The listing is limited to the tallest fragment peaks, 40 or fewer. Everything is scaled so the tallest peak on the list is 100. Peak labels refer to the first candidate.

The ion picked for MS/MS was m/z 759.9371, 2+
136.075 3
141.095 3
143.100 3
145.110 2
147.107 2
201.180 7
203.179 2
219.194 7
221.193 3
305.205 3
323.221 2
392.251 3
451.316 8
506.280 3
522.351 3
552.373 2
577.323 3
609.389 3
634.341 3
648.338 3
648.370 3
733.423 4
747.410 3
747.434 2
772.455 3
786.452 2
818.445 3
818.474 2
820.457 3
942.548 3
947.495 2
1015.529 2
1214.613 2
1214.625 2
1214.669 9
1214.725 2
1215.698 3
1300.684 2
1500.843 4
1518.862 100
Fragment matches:
| m/z | ion |
|---|---|
| 451.32 | y1 +K(+304.21) |
| 552.37 | y2 +T |
| 786.45 | y4 +SF |
| 942.55 | y6 +GV |
| 392.25 | b1 +(+304.21)-S |
| 506.28 | b2 +N |
| 577.32 | b3 +A |
| 634.34 | b4 +G |
| 733.42 | b5 +V |
| 820.46 | b6 +S |
| 1518.86 | precursor |
Possible sequences:
1) (+304.21)-SNAGVSFTK(+304.21), probability 0.90
Mass error: -4.4 ppm
Matched intensity: 59%
Stretches of unproven order: none

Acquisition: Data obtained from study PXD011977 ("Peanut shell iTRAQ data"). The sample under study is from Arachis hypogaea. Conditions of this sample: run type: fraction series; material: shell; extract: high-pH reversed-phase peptide fraction; itraq channels: mixed treatment conditions. Proteins were digested with trypsin. The mass spectrometer used for acquisition was TripleTOF 5600.